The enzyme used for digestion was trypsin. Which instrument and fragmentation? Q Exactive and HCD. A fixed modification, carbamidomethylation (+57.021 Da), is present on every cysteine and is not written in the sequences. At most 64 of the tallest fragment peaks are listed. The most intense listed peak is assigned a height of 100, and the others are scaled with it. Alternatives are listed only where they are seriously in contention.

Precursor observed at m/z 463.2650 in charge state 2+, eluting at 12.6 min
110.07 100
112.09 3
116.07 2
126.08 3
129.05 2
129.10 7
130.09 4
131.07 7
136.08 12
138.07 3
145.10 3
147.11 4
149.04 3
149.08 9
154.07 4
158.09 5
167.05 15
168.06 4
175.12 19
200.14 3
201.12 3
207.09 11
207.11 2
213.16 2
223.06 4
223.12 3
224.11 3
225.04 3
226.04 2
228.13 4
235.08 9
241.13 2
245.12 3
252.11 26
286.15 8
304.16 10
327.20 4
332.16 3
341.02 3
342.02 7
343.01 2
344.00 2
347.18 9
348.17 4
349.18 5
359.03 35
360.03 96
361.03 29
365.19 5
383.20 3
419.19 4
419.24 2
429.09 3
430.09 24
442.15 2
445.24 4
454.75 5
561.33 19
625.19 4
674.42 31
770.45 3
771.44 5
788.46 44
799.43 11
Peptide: HNIVLSSR
Match probability: 99%
Modifications: none
Molecular formula: C39H68N14O12
Theoretical neutral mass: 924.5141 Da
Bonds covered: 5 of 7
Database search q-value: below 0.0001
Order not fixed by the main ion series: V4-L5
Fragment ions:
imm H: 110.07
y7: 788.46
y6: 674.42
b2: 252.11
y1: 175.12
y5: 561.33
b2-NH3: 235.08
b3-H2O: 347.18
y3: 349.18
prec-NH3 2+: 454.75
b3: 365.19
y7-NH3: 771.44
y1-NH3: 158.09
y4-NH3: 445.24
internal NIV: 327.20
internal NI: 228.13
b3-NH3: 348.17
internal NI-CO: 200.14
y3-NH3: 332.16
a2: 224.11
y7-H2O: 770.45
internal LS: 201.12
y2-NH3: 245.12
imm R-NH3: 112.09
internal IV: 213.16